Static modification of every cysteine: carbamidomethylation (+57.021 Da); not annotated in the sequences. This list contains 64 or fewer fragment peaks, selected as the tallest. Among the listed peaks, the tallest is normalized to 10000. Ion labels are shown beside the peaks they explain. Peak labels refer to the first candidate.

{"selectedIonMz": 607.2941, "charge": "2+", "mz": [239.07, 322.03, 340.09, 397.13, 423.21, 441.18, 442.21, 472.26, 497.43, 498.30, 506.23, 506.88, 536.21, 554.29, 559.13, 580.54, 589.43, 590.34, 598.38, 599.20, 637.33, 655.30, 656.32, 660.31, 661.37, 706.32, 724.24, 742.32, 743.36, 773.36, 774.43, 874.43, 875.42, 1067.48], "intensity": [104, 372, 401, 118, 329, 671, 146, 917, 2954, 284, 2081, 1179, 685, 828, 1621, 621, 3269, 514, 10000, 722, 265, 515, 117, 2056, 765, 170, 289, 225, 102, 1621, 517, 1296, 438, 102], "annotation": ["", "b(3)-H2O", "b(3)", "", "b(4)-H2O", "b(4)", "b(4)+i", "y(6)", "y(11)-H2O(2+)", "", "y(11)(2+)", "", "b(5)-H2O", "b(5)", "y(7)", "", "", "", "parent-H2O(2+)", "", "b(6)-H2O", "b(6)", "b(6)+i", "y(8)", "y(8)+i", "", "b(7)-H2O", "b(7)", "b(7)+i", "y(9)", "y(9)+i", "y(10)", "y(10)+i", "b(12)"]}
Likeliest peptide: SDHTLTSPGGGGK [99%]
Mass error: +0.1 ppm; Share of listed intensity explained: 81%; Backbone bonds with an ion: 7 of 12; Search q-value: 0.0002; Source protein: Nuclear receptor corepressor 2 (NCOR2, Q9Y618); Location: 2387-2399; Protein's organism: Homo sapiens; Observed mass: 1212.574 Da; Residues whose order the peaks leave open: S1-D2, P8-G12

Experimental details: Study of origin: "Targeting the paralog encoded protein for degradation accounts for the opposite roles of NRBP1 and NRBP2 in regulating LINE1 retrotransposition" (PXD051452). Organism(s): Homo sapiens. Cleaved with trypsin. Fragment masses are of low resolution, good to about 0.5 m/z.